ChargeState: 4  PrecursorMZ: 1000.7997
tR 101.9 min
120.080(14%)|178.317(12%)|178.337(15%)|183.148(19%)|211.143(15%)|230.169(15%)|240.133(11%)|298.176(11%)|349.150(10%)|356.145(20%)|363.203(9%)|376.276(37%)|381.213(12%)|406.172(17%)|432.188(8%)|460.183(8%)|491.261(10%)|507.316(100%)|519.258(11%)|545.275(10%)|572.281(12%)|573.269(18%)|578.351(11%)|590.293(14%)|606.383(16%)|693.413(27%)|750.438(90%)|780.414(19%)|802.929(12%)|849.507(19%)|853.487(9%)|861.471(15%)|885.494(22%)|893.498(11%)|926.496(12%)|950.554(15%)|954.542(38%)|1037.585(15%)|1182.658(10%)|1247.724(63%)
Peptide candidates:
#1 NSFGLAPAAPLQVHAPLSPNQTVEISLPLSTVGSVMK(tmt) (90%)
Mods: a TMT 6/10/11-plex tag on K37 | Calculated mass: 3999.1706 Da | Mass error: -0.2 ppm | Bonds covered: 13 of 36 | Protein's organism: Homo sapiens | Neutral mass: 3999.170 Da | Residues whose order the peaks leave open: N1-F3, P7-L27, P28-L29
Ion assignments:
120.080(14%) imm F|178.317(12%) ?|178.337(15%) ?|183.148(19%) internal PL-28|211.143(15%) internal PL|230.169(15%) intact tag|240.133(11%) internal APA|298.176(11%) internal PLS|349.150(10%) b3|356.145(20%) ?|363.203(9%) ?|376.276(37%) y1|381.213(12%) ?|406.172(17%) b4|432.188(8%) ?|460.183(8%) ?|491.261(10%) a5|507.316(100%) y2|519.258(11%) b5|545.275(10%) ?|572.281(12%) b6-18|573.269(18%) b6-17|578.351(11%) ?|590.293(14%) b6|606.383(16%) y3|693.413(27%) y4|750.438(90%) y5|780.414(19%) ?|802.929(12%) ?|849.507(19%) y6|853.487(9%) ?|861.471(15%) ?|885.494(22%) ?|893.498(11%) ?|926.496(12%) b19-17^2|950.554(15%) y7|954.542(38%) ?|1037.585(15%) y8|1182.658(10%) ?|1247.724(63%) y10

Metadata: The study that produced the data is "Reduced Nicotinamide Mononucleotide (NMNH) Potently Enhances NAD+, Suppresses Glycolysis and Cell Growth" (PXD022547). The sample under study is from Homo sapiens. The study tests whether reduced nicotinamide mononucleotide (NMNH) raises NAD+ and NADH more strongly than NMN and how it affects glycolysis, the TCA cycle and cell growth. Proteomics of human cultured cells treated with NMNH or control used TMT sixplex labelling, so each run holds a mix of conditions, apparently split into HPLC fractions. The sample: material: cultured cells. Digest: trypsin. Instrument: Orbitrap Fusion Lumos, HCD.